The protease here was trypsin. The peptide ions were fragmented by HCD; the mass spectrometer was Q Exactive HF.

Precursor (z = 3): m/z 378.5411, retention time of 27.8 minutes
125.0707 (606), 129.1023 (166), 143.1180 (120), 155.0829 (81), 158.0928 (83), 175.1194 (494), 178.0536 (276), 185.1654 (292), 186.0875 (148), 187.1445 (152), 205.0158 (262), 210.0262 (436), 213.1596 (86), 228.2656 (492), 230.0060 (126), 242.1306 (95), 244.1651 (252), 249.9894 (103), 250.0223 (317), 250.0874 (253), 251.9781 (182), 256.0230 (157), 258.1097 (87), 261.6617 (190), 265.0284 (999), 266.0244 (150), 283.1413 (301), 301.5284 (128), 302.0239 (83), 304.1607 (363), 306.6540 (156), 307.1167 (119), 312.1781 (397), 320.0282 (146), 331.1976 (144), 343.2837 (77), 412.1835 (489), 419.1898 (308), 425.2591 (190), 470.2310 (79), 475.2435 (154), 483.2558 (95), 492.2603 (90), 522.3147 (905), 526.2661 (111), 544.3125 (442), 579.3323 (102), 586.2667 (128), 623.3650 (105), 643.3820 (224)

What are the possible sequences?
PGQEVTPIHR
Est. probability: 99%

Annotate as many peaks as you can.
522.3147: y4 | 175.1194: y1 | 412.1835: b4 | 312.1781: y2 | 283.1413: b3 | 425.2591: y3 | 261.6617: y4^2 | 623.3650: y5 | 158.0928: y1-NH3 | 155.0829: b2

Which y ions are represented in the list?
y1, y2, y3, y4 and y5.

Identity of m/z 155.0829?
m/z 155.0829 is identified as b2, representing the first 2 residues (PG), charge 1+.

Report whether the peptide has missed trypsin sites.
It has none.